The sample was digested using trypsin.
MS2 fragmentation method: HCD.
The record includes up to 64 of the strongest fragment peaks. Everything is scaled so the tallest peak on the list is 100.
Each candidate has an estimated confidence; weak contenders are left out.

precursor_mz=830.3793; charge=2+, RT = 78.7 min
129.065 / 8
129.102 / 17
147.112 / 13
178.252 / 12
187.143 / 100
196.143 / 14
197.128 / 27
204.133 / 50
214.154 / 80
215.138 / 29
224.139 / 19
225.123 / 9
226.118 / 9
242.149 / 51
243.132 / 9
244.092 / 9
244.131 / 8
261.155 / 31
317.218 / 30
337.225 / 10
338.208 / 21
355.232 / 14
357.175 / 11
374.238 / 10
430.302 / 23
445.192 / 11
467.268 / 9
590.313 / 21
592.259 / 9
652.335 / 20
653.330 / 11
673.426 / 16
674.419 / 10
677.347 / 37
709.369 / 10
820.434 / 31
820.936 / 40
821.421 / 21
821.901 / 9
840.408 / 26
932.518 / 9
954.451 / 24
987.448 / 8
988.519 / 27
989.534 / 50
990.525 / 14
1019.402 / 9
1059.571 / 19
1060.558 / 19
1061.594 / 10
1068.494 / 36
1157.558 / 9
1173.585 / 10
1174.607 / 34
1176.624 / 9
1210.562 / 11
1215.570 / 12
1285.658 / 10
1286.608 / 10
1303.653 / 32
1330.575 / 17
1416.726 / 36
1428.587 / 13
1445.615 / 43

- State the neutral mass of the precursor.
  The expression (m/z − 1.00728) × 2 evaluates to 1658.744 Da.

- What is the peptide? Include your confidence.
  1. TLDDFNNYSSEINK (almost certain)

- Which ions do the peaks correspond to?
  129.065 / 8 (none)
129.102 / 17 (y(1)-H2O)
147.112 / 13 (y(1))
178.252 / 12 (none)
187.143 / 100 (a(2))
196.143 / 14 (none)
197.128 / 27 (b(2)-H2O)
204.133 / 50 (none)
214.154 / 80 (none)
215.138 / 29 (b(2))
224.139 / 19 (none)
225.123 / 9 (none)
226.118 / 9 (none)
242.149 / 51 (none)
243.132 / 9 (none)
244.092 / 9 (none)
244.131 / 8 (y(2)-NH3)
261.155 / 31 (y(2))
317.218 / 30 (none)
337.225 / 10 (none)
338.208 / 21 (none)
355.232 / 14 (none)
357.175 / 11 (internal EIN)
374.238 / 10 (y(3))
430.302 / 23 (none)
445.192 / 11 (b(4))
467.268 / 9 (none)
590.313 / 21 (y(5))
592.259 / 9 (b(5))
652.335 / 20 (none)
653.330 / 11 (none)
673.426 / 16 (none)
674.419 / 10 (none)
677.347 / 37 (y(6))
709.369 / 10 (none)
820.434 / 31 (none)
820.936 / 40 (none)
821.421 / 21 (none)
821.901 / 9 (none)
840.408 / 26 (y(7))
932.518 / 9 (none)
954.451 / 24 (y(8))
987.448 / 8 (none)
988.519 / 27 (none)
989.534 / 50 (none)
990.525 / 14 (none)
1019.402 / 9 (none)
1059.571 / 19 (none)
1060.558 / 19 (none)
1061.594 / 10 (none)
1068.494 / 36 (y(9))
1157.558 / 9 (none)
1173.585 / 10 (none)
1174.607 / 34 (none)
1176.624 / 9 (none)
1210.562 / 11 (none)
1215.570 / 12 (y(10))
1285.658 / 10 (none)
1286.608 / 10 (none)
1303.653 / 32 (none)
1330.575 / 17 (none)
1416.726 / 36 (none)
1428.587 / 13 (y(12)-NH3)
1445.615 / 43 (y(12))

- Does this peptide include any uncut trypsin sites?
  It has none.

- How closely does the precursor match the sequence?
  The error is +1.0 ppm relative to the theoretical m/z of 830.3785.

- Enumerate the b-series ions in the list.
  b2, b4 and b5.

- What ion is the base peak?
  The annotation at m/z 187.143 is a(2), which stands for the first 2 residues (TL), charge 1+, minus CO.